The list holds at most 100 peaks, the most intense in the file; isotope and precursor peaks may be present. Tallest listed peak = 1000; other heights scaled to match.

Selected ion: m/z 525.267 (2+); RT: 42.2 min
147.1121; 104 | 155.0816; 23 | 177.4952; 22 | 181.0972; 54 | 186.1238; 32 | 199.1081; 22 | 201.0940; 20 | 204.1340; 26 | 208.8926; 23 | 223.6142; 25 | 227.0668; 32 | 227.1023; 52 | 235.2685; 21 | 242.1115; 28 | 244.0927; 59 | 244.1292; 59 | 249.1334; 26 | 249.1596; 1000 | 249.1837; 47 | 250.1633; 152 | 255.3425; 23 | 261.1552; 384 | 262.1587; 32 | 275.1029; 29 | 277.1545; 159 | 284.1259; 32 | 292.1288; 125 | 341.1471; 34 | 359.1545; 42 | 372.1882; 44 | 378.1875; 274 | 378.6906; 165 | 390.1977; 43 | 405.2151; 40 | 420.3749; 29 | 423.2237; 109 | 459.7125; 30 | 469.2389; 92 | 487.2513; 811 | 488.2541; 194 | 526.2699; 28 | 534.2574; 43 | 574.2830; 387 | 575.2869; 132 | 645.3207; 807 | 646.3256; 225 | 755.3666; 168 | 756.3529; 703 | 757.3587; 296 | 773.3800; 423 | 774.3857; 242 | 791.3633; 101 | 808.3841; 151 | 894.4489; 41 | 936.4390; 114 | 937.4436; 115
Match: LYQASPEGGK - 0.99
Formula: C46H72N12O16; Calculated monoisotopic mass: 1048.5189 Da; Matched intensity: 89%; Taxon: Bdellovibrio bacteriovorus; Measured neutral mass: 1048.519 Da; Order not fixed by the main ion series: none
Explained peaks: 249.16 a2, 487.25 y5, 645.32 y7, 756.35 y8-NH3, 773.38 y8, 574.28 y6, 261.16 y3, 757.36 y8-NH3 iso1, 378.19 y8-H2O++, 774.39 y8 iso1, 646.33 y7 iso1, 488.25 y5 iso1, 755.37 y8-H2O, 378.69 y8-H2O++ iso1, 277.15 b2, 250.16 a2 iso1, 575.29 y6 iso1, 292.13 internal YQ, 937.44 y9 iso1, 936.44 y9, 147.11 y1, 469.24 y5-H2O, 244.09 internal EGG, 244.13 y5++, 227.10 internal PE, 372.19 y4-H2O, 390.20 y4, 405.22 b3, 341.15 internal PEGG, 186.12 y2-H2O, 262.16 y3 iso1, 284.13 internal PEG, 204.13 y2, 199.11 internal PE-CO

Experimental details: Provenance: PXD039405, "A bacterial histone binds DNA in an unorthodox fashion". Conditions of this sample: organism: Bdellovibrio bacteriovorus; material: cells; extract: whole cell extract; method: Q Exactive, HCD, 120 min gradient. The protease used was trypsin. The experiment used HCD for fragmentation.